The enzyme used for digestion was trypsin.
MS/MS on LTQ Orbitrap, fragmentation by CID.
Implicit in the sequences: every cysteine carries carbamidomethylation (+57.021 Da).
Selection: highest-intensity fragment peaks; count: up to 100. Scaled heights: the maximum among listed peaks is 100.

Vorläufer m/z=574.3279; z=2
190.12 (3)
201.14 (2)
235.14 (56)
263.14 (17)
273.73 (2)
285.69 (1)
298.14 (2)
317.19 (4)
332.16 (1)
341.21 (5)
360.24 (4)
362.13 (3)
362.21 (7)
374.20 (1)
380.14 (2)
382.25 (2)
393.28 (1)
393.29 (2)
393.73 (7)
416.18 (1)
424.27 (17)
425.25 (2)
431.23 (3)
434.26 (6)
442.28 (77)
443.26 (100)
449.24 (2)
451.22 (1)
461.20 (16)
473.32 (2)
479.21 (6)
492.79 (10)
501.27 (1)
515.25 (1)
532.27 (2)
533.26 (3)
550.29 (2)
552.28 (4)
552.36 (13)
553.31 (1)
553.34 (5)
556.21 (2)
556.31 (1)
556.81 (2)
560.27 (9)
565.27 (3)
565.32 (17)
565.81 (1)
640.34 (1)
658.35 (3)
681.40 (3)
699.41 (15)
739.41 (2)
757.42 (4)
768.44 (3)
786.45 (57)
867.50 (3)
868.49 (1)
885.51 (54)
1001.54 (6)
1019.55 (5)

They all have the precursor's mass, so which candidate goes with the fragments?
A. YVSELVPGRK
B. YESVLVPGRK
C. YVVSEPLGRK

It's C: YVVSEPLGRK.

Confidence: 99%
Fragment assignments:
360.24 y3 +GRK
473.32 y4 +L
285.69 y5(2+) +P
699.41 y6 +E
786.45 y7 +S
393.73 y7(2+)
885.51 y8 +V
443.26 y8(2+)
492.79 y9(2+) +V
263.14 b2 +YV
362.21 b3 +V
449.24 b4 +S
1001.54 b9
501.27 b9(2+)
553.34 y5-NH3
681.40 y6-H2O
341.21 y6-H2O(2+)
768.44 y7-H2O
867.50 y8-H2O
868.49 y8-NH3
434.26 y8-H2O(2+)
431.23 b4-H2O
560.27 b5-H2O
235.14 a2
565.32 precursor-H2O(2+)
565.81 precursor-NH3(2+)
424.27 internal-PLGR